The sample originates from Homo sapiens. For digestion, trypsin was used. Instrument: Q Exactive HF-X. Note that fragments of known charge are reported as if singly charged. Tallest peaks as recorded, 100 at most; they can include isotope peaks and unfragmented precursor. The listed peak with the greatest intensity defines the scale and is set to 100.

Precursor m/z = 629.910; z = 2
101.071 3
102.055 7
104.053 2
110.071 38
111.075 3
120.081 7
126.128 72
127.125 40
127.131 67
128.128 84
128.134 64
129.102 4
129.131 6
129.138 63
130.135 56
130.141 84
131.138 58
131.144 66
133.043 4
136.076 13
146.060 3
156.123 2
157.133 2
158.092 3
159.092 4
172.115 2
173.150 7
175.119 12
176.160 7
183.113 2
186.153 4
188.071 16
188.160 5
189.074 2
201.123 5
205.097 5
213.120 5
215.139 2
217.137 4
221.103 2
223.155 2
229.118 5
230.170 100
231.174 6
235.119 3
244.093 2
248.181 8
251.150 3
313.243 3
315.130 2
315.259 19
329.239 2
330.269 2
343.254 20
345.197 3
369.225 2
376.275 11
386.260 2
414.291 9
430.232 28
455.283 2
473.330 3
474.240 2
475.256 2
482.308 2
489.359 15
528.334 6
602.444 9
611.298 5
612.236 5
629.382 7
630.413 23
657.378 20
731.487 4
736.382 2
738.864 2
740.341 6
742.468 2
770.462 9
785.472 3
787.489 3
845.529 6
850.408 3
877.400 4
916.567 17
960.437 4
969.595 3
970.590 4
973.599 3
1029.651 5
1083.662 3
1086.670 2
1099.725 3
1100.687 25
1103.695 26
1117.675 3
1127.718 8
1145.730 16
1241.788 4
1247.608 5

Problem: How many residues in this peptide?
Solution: 7 residues.

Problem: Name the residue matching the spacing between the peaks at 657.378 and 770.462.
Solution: Delta = 113.084; match: leucine or isoleucine (L/I) (residue mass 113.084).

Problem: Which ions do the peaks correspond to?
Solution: y2 +K[+229.1629]L = 489.359, y3 +L = 602.444, y4 +E = 731.487, y5 +N = 845.529, y6 +A = 916.567, b1 +[+229.1629]-I = 343.254, b2 +A = 414.291, b3 +N = 528.334, b4 +E = 657.378, b5 +L = 770.462, b6 +K[+229.1629] = 1127.718, a1 = 315.259, a4 = 629.382, a5 = 742.468, a6 = 1099.725, ANE internal = 315.130, imm. E = 102.055, intact tag = 230.170, reporter = 126.128, reporter = 127.125, reporter = 127.131, reporter = 128.128, reporter = 128.134, reporter = 129.131, reporter = 129.138, reporter = 130.135, reporter = 130.141, reporter = 131.138, reporter = 131.144, intact tag isotope = 231.174

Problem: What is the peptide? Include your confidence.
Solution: {"[+229.1629]-IANELK[+229.1629]L": "probable, 85%", "[+229.1629]-LANEIK[+229.1629]L": "outside chance, 15%"}

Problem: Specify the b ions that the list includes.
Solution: b1, b2, b3, b4, b5 and b6.